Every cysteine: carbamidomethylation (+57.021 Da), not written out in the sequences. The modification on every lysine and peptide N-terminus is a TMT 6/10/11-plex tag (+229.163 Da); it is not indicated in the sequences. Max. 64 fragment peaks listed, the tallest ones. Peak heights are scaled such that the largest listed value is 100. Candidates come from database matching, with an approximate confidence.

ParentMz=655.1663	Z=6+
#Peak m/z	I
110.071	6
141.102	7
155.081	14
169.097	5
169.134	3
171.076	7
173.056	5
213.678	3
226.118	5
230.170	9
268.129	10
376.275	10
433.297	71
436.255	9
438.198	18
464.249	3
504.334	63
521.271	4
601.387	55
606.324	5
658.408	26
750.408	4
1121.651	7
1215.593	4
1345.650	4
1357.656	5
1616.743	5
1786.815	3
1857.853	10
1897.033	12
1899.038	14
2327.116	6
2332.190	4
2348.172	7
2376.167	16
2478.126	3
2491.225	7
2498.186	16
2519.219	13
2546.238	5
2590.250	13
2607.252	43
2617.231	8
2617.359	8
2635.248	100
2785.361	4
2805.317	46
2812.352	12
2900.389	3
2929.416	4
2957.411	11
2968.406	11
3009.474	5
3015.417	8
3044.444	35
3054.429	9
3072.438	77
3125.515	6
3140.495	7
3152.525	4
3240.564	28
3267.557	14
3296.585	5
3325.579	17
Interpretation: DGSP[Oxidation]GGKGDRGENGSP[Oxidation]GAP[Oxidation]GAP[Oxidation]GHP[Oxidation]GPP[Oxidation]GPVGPAGK [25%]; alternatively none of these [75%]
What each peak is: 110.071 is Imm-H, 141.102 is internal-PA-28, 155.081 is internal-GP, 169.097 is internal-PA, 171.076 is internal-P[Oxidation]G, 173.056 is internal-GD, 226.118 is internal-GPA, 230.170 is intact tag, 268.129 is internal-P[Oxidation]GP, 376.275 is y1, 433.297 is y2, 438.198 is internal-P[Oxidation]GPP[Oxidation]G, 464.249 is internal-PP[Oxidation]GPV, 504.334 is y3, 521.271 is internal-PP[Oxidation]GPVG, 601.387 is y4, 658.408 is y5, 1121.651 is y10, 2498.186 is b23, 2607.252 is a24, 2617.231 is b24-18, 2635.248 is b24, 2805.317 is b26, 3015.417 is b28, 3044.444 is a29, 3054.429 is b29-18, 3072.438 is b29, 3325.579 is b32

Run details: Sample: Homo sapiens. The sample: material: esophageal biopsy; multiplexed: Barrett's esophagus, paired adjacent normal and non-Barrett's control biopsies. Proteolytic enzyme: trypsin. Instrument = Q Exactive HF-X. Note that fragments of known charge are reported as if singly charged.